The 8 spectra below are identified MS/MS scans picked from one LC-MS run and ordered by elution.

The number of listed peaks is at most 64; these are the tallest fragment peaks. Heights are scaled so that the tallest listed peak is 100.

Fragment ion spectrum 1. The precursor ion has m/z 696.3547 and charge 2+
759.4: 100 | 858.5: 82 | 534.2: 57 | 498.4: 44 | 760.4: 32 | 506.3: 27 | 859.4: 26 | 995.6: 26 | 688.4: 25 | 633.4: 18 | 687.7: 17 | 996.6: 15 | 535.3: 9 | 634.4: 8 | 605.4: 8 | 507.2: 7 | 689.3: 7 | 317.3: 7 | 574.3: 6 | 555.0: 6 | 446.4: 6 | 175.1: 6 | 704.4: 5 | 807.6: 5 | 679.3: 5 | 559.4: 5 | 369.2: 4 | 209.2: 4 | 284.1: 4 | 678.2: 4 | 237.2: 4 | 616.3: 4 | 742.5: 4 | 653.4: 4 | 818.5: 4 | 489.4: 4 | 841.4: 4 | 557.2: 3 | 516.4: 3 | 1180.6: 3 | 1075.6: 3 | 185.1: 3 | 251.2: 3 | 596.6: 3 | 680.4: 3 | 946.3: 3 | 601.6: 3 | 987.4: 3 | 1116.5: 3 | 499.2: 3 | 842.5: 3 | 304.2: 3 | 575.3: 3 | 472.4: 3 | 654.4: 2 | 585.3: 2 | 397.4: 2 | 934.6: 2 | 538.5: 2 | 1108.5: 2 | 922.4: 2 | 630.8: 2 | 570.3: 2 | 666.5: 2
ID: [-17.0265]-QATLHVANQEAAR [confident]
Marked peaks: y1 at 175.1 | b3 at 284.1 | y3 at 317.3 | a4 at 369.2 | y4 at 446.4 | y9(2+) at 498.4 | a5 at 506.3 | b5-H2O at 516.4 | b5 at 534.2 | b5 M+1 at 535.3 | y5 at 574.3 | y5 M+1 at 575.3 | y11(2+) or a6 at 605.4 | b6-NH3 at 616.3 | b6 at 633.4 | b6 M+1 at 634.4 | parent-H2O(2+) at 687.7 | y6 at 688.4 | y6 M+1 at 689.3 | b7 at 704.4 | y7 at 759.4 | y7 M+1 at 760.4 | b8 at 818.5 | y8-NH3 at 841.4 | y8 at 858.5 | y8 M+1 at 859.4 | y9 at 995.6 | y9 M+1 at 996.6 | b10 at 1075.6

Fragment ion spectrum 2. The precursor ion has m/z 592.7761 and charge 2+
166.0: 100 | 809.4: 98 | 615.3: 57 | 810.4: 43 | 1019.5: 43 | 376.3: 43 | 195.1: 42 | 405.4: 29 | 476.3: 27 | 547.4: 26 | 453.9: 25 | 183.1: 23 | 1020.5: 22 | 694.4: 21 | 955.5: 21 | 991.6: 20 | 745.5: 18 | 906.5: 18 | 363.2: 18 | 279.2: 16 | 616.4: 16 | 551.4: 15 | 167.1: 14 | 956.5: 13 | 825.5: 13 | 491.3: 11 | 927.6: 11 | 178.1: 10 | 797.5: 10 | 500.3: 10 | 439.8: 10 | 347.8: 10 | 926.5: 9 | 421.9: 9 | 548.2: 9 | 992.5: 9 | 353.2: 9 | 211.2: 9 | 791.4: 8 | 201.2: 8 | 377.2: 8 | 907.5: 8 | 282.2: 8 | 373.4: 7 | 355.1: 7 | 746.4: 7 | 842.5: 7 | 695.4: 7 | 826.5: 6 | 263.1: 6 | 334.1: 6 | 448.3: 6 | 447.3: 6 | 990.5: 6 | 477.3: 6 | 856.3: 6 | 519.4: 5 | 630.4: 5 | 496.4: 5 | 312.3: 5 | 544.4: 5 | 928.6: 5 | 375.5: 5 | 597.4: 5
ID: GHPALAM[+15.9949]DPIM[+15.9949] [confident]
Marked peaks: y1 at 166.0 | b2 at 195.1 | y2 at 279.2 | b7(2+) at 347.8 | b4 at 363.2 | y3 at 376.3 | y3 M+1 at 377.2 | b8(2+) at 405.4 | a5 at 448.3 | b9(2+) at 453.9 | b5 at 476.3 | b5 M+1 at 477.3 | y4 at 491.3 | a6 at 519.4 | b6 at 547.4 | b6 M+1 at 548.2 | b7 at 694.4 | b7 M+1 at 695.4 | b8-H2O at 791.4 | b8 at 809.4 | b8 M+1 at 810.4 | b9 at 906.5 | b9 M+1 at 907.5 | y9 at 990.5 | a10 at 991.6 | b10 at 1019.5 | b10 M+1 at 1020.5

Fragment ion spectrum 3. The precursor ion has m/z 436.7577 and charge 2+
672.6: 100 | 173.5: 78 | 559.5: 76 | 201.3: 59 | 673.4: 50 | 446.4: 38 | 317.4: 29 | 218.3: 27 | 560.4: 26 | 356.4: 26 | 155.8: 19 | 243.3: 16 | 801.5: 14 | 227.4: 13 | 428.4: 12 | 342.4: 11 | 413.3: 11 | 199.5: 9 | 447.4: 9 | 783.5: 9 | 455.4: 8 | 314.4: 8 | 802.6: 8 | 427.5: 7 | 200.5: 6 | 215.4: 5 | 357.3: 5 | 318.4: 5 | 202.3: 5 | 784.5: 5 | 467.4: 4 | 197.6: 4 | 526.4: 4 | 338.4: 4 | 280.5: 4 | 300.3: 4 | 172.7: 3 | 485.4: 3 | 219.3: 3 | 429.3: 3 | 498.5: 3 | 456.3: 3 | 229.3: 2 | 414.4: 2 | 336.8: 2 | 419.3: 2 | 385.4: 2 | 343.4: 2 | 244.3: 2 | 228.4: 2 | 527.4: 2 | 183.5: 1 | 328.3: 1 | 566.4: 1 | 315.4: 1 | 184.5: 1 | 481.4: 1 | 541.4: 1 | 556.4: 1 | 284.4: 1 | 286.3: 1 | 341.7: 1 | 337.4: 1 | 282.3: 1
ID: AEILEVAK [confident]
Marked peaks: b2 at 201.3 | y2 at 218.3 | y5(2+) at 280.5 | y3-NH3 at 300.3 | b3 at 314.4 | y3 at 317.4 | b4 at 427.5 | y4 at 446.4 | y4 M+1 at 447.4 | y5 at 559.5 | y5 M+1 at 560.4 | y6 at 672.6 | y6 M+1 at 673.4 | y7-H2O at 783.5 | y7 at 801.5 | y7 M+1 at 802.6

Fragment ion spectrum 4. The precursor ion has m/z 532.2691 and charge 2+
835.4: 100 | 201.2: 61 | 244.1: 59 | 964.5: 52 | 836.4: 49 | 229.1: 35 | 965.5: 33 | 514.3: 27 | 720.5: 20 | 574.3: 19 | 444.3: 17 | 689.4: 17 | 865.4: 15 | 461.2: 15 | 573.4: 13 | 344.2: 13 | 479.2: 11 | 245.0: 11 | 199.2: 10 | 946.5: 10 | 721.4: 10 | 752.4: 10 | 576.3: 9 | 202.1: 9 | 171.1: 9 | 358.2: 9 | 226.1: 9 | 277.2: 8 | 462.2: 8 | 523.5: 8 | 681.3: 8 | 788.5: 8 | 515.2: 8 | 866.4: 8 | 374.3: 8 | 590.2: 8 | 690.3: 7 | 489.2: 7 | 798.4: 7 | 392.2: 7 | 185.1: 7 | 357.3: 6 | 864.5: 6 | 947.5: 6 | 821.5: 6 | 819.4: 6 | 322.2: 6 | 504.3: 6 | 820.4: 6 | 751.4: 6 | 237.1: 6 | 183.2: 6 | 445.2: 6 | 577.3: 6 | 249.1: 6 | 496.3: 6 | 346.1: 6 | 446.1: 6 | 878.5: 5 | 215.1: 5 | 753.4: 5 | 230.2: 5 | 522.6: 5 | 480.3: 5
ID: VEDFESLPK [confident]
Marked peaks: a2 at 201.2 | y2-H2O at 226.1 | b2 at 229.1 | y2 at 244.1 | b3 at 344.2 | y3 at 357.3 | y4 at 444.3 | y4 M+1 at 445.2 | parent-H2O(2+) at 523.5 | y5 at 573.4 | b6-H2O at 689.4 | b6-H2O M+1 at 690.3 | y6 at 720.5 | y6 M+1 at 721.4 | b7 at 820.4 | y7 at 835.4 | y7 M+1 at 836.4 | y8-H2O at 946.5 | y8 at 964.5 | y8 M+1 at 965.5

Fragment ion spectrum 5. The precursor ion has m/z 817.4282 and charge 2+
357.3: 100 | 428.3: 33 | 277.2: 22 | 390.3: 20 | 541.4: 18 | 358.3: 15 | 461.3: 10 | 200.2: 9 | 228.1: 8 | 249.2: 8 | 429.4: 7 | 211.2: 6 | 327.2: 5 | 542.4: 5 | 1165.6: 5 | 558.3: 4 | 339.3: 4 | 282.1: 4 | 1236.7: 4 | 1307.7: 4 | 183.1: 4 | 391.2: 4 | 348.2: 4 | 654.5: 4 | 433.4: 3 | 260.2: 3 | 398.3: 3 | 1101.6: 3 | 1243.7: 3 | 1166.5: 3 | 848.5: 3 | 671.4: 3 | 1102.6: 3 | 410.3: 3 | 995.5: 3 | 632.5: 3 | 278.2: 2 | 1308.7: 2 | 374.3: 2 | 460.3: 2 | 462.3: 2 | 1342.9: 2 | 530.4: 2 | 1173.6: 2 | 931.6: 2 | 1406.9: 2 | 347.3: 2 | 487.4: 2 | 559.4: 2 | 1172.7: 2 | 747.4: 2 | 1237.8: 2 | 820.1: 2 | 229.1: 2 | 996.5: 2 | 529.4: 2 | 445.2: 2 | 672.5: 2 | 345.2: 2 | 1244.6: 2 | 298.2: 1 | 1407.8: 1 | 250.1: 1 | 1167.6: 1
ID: NIVAAGIM[+15.9949]TDATLAEK [probable]
Marked peaks: a2 at 200.2 | b2-NH3 at 211.2 | b2 at 228.1 | b3 at 327.2 | y3 at 347.3 | b4 at 398.3 | y4 at 460.3 | y6 at 632.5 | y13(2+) at 654.5 | y7 at 747.4 | y8 at 848.5 | y9 at 995.5 | y9 M+1 at 996.5 | y11 at 1165.6 | y11 M+1 at 1166.5 | y12 at 1236.7 | y12 M+1 at 1237.8 | y13 at 1307.7 | y13 M+1 at 1308.7

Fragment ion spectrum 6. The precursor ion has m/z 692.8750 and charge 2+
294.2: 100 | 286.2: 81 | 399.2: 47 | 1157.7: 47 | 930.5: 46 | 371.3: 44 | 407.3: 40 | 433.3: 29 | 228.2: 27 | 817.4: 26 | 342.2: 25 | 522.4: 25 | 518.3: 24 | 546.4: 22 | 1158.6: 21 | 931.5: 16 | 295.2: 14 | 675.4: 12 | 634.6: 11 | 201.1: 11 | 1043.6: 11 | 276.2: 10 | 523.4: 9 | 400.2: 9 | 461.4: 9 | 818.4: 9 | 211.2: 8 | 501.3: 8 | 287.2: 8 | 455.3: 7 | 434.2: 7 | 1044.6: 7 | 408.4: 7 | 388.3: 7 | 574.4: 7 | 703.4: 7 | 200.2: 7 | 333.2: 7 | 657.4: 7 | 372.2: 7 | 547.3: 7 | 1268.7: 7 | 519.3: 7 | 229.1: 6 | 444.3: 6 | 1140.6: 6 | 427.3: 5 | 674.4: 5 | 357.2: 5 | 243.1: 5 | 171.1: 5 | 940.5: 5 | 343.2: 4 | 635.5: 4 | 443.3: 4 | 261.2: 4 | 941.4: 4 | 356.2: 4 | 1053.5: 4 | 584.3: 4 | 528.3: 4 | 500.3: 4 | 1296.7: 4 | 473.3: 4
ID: VQNIINELQGEK [confident]
Marked peaks: a2 at 200.2 | b2-NH3 at 211.2 | b2 at 228.2 | y2 at 276.2 | y3 at 333.2 | b3 at 342.2 | a4 at 427.3 | y4-H2O at 443.3 | y4-NH3 at 444.3 | b4 at 455.3 | y4 at 461.4 | y9(2+) at 522.4 | y5 at 574.4 | y11-H2O(2+) at 634.6 | y6 at 703.4 | y7 at 817.4 | y7 M+1 at 818.4 | y8 at 930.5 | y8 M+1 at 931.5 | y9 at 1043.6 | y9 M+1 at 1044.6 | y10-NH3 at 1140.6 | y10 at 1157.7 | y10 M+1 at 1158.6 | y11-NH3 at 1268.7

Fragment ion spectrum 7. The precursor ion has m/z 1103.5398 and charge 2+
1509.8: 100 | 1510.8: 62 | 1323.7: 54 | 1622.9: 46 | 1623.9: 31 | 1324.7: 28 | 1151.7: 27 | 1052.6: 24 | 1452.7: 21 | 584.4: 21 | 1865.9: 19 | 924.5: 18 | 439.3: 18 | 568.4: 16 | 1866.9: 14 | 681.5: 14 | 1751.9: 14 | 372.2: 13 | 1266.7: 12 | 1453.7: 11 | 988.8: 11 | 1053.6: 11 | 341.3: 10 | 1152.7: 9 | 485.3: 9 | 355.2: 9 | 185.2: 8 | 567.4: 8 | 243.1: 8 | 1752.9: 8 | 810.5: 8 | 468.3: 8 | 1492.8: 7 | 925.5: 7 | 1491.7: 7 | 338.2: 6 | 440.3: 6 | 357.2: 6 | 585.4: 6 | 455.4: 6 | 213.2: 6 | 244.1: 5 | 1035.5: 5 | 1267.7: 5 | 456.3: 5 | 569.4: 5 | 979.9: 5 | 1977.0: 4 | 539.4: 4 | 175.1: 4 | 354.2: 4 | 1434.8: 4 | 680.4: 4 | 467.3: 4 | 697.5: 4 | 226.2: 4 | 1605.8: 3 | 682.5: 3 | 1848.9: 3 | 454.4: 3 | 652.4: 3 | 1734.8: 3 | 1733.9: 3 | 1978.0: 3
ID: VIQNELGEGDVQNELETYR [confident]
Marked peaks: y1 at 175.1 | a2 at 185.2 | b2 at 213.2 | y2 at 338.2 | b3 at 341.3 | y3 at 439.3 | y3 M+1 at 440.3 | b4 at 455.4 | b5-NH3 at 567.4 | y4 at 568.4 | y4 M+1 at 569.4 | b5 at 584.4 | b5 M+1 at 585.4 | b6-NH3 at 680.4 | y5 at 681.5 | y5 M+1 at 682.5 | b6 at 697.5 | y6 at 810.5 | y7 at 924.5 | y7 M+1 at 925.5 | y17-H2O(2+) at 988.8 | y8-NH3 at 1035.5 | y8 at 1052.6 | y8 M+1 at 1053.6 | y9 at 1151.7 | y9 M+1 at 1152.7 | y10 at 1266.7 | y10 M+1 at 1267.7 | y11 at 1323.7 | y11 M+1 at 1324.7 | y12-H2O at 1434.8 | y12 at 1452.7 | y12 M+1 at 1453.7 | y13-H2O at 1491.7 | y13-NH3 at 1492.8 | y13 at 1509.8 | y13 M+1 at 1510.8 | y14-NH3 at 1605.8 | y14 at 1622.9 | y14 M+1 at 1623.9 | y15-H2O at 1733.9 | y15 at 1751.9 | y15 M+1 at 1752.9 | y16-NH3 at 1848.9 | y16 at 1865.9 | y16 M+1 at 1866.9 | y17-NH3 at 1977.0 | y17-NH3 M+1 at 1978.0

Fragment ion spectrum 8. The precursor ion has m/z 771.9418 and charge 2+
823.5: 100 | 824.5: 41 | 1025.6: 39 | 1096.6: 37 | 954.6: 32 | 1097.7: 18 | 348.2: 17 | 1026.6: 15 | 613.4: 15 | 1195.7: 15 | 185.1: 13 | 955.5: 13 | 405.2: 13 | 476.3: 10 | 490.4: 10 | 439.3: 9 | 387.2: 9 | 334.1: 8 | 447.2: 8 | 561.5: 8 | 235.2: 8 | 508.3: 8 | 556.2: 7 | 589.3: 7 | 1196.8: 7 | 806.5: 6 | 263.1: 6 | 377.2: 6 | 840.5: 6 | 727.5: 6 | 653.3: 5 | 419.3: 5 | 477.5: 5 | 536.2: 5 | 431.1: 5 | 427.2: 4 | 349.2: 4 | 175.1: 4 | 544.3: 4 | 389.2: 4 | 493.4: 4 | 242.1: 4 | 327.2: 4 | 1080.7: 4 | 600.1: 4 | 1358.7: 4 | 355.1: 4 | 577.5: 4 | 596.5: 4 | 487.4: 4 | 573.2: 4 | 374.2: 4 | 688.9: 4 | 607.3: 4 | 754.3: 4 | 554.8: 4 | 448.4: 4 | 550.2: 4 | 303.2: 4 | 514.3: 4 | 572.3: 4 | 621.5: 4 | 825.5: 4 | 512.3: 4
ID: IAYVAAMPIPEVIR [confident]
Marked peaks: y1 at 175.1 | b2 at 185.1 | b3 at 348.2 | y3 at 387.2 | a4 at 419.3 | b4 at 447.2 | a5 at 490.4 | a6 at 561.5 | b6-NH3 at 572.3 | b6 at 589.3 | y5 at 613.4 | y7-NH3 at 806.5 | y7 at 823.5 | y7 M+1 at 824.5 | y8 at 954.6 | y8 M+1 at 955.5 | y9 at 1025.6 | y9 M+1 at 1026.6 | y10 at 1096.6 | y10 M+1 at 1097.7 | y11 at 1195.7 | y11 M+1 at 1196.8 | y12 at 1358.7

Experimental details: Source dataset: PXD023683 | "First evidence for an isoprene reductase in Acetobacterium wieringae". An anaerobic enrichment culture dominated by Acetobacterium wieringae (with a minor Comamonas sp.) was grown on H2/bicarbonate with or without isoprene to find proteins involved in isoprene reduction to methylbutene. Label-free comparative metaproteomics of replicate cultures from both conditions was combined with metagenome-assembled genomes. Experimental condition: organism: enrichment culture (Acetobacterium wieringae and Comamonas sp.); material: cells; medium: H2/bicarbonate minimal medium; treatment: isoprene; time: 10 days. Proteins were subjected to digestion with trypsin. Instrument: Orbitrap Fusion Lumos, HCD. Expect fragment mass errors of up to 0.5 m/z.